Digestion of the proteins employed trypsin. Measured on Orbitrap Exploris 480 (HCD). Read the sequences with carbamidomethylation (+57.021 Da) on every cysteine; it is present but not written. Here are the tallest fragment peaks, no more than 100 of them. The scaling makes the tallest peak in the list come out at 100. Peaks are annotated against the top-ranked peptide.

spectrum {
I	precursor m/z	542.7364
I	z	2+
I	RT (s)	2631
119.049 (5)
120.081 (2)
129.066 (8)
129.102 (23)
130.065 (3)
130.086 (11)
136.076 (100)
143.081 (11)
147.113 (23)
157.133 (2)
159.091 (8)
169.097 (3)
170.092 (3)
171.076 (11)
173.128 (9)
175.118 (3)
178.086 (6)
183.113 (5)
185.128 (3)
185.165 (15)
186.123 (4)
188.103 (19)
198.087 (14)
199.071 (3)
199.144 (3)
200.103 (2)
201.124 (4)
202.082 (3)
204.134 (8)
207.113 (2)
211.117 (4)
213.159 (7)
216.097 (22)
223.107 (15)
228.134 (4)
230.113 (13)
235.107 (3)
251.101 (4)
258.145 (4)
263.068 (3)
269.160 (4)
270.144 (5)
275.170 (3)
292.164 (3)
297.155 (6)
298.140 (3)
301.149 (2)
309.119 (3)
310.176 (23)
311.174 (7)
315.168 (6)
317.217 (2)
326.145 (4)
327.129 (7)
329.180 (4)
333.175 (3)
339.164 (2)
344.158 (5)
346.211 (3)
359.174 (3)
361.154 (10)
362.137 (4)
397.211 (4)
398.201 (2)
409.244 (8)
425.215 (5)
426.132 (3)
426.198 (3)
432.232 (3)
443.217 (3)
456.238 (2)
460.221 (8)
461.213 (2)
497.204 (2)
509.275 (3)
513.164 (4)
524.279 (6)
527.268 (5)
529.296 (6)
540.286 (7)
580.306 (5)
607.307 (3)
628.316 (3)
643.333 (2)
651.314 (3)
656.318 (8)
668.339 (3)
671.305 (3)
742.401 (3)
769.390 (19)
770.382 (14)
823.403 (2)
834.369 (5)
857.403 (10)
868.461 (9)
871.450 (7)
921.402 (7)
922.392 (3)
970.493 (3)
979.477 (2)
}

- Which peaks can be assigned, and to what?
  y1-H2O 129.102
y1-NH3 130.086
Y immonium 136.076
y1 147.113
a2 223.107
b2 251.101
y2-H2O 292.164
y2 310.176
M(ox)DV internal 362.137
y3 409.244
YM(ox)D internal 426.132
b4-CH4SO 497.204
SYM(ox)D internal 513.164
y5-CH4SO 607.307
y5 671.305
y6 834.369
y7-CH4SO 857.403
y7 921.402

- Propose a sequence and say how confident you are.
  YSYM(ox)DVYK
Reliability: 0.99
Likely also present: ARPMAEM(ox)GWAYAQK (3+, m/z 542.59): y2 275.170, b4 456.238, y4 509.275, y5 580.306, b6 656.318, y7 823.403